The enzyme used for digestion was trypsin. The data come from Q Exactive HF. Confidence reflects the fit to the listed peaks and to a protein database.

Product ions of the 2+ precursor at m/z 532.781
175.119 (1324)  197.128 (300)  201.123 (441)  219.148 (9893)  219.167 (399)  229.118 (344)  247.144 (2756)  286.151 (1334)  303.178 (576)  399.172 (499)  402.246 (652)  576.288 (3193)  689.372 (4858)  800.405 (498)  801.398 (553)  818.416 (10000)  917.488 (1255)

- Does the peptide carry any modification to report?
  Yes, the peptide is modified: propionamide on C5.

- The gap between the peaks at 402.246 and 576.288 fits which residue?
  The observed gap, 174.042, agrees with the residue mass of cysteine (C) with propionamide, 174.046.

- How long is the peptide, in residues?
  Peptide length = 8 residues.

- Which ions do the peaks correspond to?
  - 818.416: y6
- 219.148: a2
- 689.372: y5
- 576.288: y4
- 247.144: b2
- 286.151: y2-NH3
- 175.119: y1
- 917.488: y7
- 402.246: y3
- 303.178: y2
- 801.398: y6-NH3
- 800.405: y6-H2O
- 201.123: internal VE-CO
- 229.118: internal VE

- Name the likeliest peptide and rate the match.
  FVELC(+71.04)VQR (prob. 0.90)

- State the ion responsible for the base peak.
  You are looking at y6 at m/z 818.416, which corresponds to the last 6 residues (ELCVQR), charge 1+.

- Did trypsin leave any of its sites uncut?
  Zero.